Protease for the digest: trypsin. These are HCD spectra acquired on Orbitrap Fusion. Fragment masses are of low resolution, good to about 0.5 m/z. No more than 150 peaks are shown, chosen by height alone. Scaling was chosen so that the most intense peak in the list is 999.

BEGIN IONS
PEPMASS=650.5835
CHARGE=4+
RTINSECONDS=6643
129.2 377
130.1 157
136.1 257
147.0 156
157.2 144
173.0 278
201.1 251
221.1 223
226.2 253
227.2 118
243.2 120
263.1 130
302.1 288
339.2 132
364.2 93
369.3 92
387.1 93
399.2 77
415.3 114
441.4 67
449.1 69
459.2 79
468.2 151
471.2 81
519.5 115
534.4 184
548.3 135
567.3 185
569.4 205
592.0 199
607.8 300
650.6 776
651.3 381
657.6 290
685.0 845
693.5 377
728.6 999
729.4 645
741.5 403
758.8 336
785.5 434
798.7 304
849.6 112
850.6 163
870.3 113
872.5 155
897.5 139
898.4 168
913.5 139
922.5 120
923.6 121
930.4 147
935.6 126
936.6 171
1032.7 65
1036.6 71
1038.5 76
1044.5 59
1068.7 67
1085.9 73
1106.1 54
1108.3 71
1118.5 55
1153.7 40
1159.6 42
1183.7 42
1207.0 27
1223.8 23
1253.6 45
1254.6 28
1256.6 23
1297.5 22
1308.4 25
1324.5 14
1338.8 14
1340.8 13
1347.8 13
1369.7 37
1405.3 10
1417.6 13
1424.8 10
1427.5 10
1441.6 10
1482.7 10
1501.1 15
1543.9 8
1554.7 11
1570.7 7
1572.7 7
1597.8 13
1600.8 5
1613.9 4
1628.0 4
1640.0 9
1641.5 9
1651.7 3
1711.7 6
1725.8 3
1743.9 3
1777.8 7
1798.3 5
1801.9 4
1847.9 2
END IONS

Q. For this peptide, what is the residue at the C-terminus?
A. Lysine, symbol K.

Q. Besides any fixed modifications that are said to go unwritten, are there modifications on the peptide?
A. No modification to report.

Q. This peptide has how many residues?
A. Residues: 24.

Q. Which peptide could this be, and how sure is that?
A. {"GMPQIEVTFDIDADGILHVSAKDK": "secure"}

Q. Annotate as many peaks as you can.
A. y1+ at 147.0, y5+ at 548.3, y8+ at 897.5, y8++ at 449.1, y10++ at 534.4, y11++ at 592.0, y12+ at 1253.6, y13++ at 685.0, y14++ at 741.5, y16+ at 1743.9, y16++ at 872.5, b10+ at 1118.5, y1-H2O+ at 129.2, y15++ or y22-H2O+++ at 798.7, y12+ iso1 at 1254.6

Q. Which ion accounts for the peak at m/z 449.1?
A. The signal at m/z 449.1 corresponds to y8++, namely the last 8 residues (LHVSAKDK), charge 2+.

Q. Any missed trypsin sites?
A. The chain stayed uncut after K22, which makes 1.